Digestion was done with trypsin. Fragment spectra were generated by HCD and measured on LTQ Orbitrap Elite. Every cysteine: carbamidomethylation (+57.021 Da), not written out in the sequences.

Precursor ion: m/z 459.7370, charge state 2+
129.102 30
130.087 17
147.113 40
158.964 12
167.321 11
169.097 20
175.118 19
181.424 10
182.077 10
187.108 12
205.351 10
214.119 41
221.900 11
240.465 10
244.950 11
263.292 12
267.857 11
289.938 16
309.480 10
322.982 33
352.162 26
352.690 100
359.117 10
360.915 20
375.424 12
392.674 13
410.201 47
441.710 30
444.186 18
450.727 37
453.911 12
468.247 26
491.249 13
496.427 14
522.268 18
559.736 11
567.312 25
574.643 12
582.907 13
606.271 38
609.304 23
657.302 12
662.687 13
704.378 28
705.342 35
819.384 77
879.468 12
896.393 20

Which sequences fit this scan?
VDHVASYK
Confidence in the match: secure, 99%
Next best: none

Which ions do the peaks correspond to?
mz,ion
129.102,y1-H2O
130.087,y1-NH3
147.113,y1
187.108,a2
352.162,b3
352.690,y6++
410.201,y7++
450.727,precursor-H2O++
468.247,y4
522.268,b5
567.312,y5
609.304,b6
704.378,y6
819.384,y7

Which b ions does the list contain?
b3, b5 and b6.

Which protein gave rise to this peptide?
U2 snRNP component ist3 (cwf29, O94290), residues 104 to 111.

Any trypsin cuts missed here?
None.